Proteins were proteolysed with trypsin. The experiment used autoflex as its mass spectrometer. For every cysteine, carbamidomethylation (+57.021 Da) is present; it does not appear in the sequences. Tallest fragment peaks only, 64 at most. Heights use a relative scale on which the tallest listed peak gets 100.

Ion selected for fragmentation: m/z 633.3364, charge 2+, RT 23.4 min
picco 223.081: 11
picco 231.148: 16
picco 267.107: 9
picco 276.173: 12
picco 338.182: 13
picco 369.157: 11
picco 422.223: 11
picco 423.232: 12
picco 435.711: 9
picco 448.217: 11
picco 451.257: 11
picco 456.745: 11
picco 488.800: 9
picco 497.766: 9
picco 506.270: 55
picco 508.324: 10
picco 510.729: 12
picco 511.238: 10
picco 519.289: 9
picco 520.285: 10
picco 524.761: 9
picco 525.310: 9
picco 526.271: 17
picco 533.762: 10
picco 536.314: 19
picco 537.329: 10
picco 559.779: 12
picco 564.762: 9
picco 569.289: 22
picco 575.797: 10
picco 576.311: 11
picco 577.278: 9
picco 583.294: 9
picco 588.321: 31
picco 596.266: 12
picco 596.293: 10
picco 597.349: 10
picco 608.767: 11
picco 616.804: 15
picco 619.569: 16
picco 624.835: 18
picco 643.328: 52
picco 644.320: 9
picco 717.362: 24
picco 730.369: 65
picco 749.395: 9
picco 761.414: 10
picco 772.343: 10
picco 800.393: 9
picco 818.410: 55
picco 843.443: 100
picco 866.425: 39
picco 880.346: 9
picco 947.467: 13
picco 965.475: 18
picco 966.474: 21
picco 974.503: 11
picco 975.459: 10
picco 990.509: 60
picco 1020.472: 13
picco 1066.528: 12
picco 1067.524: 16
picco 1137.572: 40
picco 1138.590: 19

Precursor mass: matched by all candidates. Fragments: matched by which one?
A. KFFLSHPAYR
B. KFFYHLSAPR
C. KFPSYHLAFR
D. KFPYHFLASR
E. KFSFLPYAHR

Final answer: A, KFFLSHPAYR.

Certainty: 99%
Peaks accounted for: y2 at 338.182; y4 at 506.270; y5 at 643.328; y6 at 730.369; y7 at 843.443; y7++ at 422.223; y8 at 990.509; y9 at 1137.572; y9++ at 569.289; b2 at 276.173; b3 at 423.232; b4 at 536.314; b4-NH3 at 519.289; a4 at 508.324; precursor-NH3++ at 624.835